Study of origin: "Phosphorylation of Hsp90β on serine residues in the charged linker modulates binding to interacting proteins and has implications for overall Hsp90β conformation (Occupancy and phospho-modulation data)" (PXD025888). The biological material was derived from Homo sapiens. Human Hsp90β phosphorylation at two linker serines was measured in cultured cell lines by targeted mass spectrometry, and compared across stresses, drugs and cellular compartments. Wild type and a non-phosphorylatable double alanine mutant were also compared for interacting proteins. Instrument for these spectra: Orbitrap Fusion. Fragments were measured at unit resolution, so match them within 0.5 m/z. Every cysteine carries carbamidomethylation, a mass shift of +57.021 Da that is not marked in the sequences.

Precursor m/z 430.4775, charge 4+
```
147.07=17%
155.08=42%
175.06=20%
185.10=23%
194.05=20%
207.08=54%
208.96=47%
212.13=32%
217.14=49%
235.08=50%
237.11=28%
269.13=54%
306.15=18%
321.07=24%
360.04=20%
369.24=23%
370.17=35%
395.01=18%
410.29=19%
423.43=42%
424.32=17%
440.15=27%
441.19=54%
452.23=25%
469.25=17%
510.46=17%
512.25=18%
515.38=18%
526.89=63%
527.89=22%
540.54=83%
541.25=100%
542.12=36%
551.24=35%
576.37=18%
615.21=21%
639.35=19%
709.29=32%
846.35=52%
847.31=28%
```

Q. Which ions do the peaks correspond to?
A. y1 +K[Label:13C(6)15N(2)] at 155.08 | y2 +G at 212.13 | y3 +G at 269.13 | y4 +T at 370.17 | y5 +A at 441.19 | y7 +VV at 639.35 | b6 at 709.29 | b7 +H at 846.35 | y2-H2O at 194.05 | b4 or y11++ at 541.25 | b7 M+1 at 847.31

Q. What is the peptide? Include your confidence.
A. {"MR[Label:13C(6)15N(4)]QDPAHPHVVATGGK[Label:13C(6)15N(2)]": 0.99}

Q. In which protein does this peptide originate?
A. WD repeat-containing protein 74 (WDR74, Q6RFH5), residues 136 to 151.

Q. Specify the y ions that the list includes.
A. y1, y2, y3, y4, y5 and y7.

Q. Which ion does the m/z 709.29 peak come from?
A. m/z 709.29 is due to b6, that is, the first 6 residues (MRQDPA), charge 1+.

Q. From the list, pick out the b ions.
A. b6 and b7.